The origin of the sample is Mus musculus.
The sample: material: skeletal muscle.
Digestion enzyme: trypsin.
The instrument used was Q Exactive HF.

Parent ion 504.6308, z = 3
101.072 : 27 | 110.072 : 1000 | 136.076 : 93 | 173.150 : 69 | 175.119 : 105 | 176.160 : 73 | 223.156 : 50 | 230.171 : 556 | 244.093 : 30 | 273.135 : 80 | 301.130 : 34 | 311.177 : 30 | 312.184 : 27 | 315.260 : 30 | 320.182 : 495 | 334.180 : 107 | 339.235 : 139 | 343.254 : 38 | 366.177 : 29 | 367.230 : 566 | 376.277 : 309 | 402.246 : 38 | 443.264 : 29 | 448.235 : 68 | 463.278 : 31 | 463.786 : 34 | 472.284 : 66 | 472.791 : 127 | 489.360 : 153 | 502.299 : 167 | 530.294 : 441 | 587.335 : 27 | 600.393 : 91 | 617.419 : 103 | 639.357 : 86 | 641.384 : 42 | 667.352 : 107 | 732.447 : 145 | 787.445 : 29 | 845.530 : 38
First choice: [+229.1629]-HYHIDQLK[+229.1629]
Certainty: 0.99
Close rivals: none
PTMs: a TMT 6/10/11-plex tag on the N-terminus and a TMT 6/10/11-plex tag on K8
Molecular formula: C64[13C]8H112N16[15N]2O17
Monoisotopic mass: 1510.8662 Da
Precursor error: +2.9 ppm
Matched intensity: 77%
Bonds covered: 7 of 7
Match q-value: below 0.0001
Protein: Obscurin (Obscn, A2AAJ9)
Taxon: Mus musculus
Assigned peaks: 101.072 [Q immonium] | 110.072 [H immonium] | 136.076 [Y immonium] | 230.171 [tag ion] | 244.093 [DQ internal] | 273.135 [YH-CO internal] | 301.130 [YH internal] | 334.180 [b3++] | 339.235 [a1] | 366.177 [HID internal] | 367.230 [b1] | 376.277 [y1] | 448.235 [b5++] | 489.360 [y2] | 502.299 [a2] | 530.294 [b2] | 600.393 [y3-NH3] | 617.419 [y3] | 639.357 [a3] | 667.352 [b3] | 732.447 [y4] | 845.530 [y5]